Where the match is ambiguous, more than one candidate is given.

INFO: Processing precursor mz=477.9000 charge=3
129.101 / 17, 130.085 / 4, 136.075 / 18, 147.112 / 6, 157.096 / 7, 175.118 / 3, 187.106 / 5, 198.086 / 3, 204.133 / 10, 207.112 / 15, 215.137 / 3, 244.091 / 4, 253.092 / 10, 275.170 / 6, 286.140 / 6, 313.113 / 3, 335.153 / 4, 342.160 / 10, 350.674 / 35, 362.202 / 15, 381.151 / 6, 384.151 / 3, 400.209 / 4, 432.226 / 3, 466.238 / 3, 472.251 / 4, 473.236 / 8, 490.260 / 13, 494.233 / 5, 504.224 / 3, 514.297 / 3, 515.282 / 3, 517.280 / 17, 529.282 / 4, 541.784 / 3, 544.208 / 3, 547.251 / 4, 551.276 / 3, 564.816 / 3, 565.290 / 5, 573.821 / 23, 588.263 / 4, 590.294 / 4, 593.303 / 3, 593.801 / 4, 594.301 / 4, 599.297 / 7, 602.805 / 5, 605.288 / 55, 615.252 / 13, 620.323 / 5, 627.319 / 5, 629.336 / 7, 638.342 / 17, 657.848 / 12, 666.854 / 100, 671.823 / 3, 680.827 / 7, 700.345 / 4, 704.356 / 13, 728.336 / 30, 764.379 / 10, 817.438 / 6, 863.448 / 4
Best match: AYDHQLVDQSAGK (near certain)
Modifications: none | Formula: C61H94N18O22 | Monoisotopic mass: 1430.6790 Da | Mass error: -0.6 ppm | Intensity explained: 44% | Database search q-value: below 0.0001 | Species: Enterocloster citroniae | Stretches of unproven order: H4-Q5
Fragment ions: y6 = 605.288; b6 = 728.336; imm. Y = 136.075; y1-H2O = 129.101; a2 = 207.112; y4 = 362.202; b5 = 615.252; y7 = 704.356; y5 = 490.260; y2 = 204.133; y5-NH3 = 473.236; y11(2+) = 599.297; y12(2+) = 680.827; int. DHQ = 381.151; y3 = 275.170; y1 = 147.112; y8 = 817.438; y2-NH3 = 187.106; int. DHQL = 494.233; y5-H2O = 472.251; y6-NH3 = 588.263; y1-NH3 = 130.085; y11-H2O(2+) = 590.294; y10(2+) = 541.784; y12-H2O(2+) = 671.823

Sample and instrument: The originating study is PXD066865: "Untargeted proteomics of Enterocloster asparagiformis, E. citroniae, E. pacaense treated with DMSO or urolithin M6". Experimental condition: material: cell lysate; treatment: vehicle (DMSO); time: 4 h. For digestion, trypsin was used. Acquisition instrument: Orbitrap Fusion.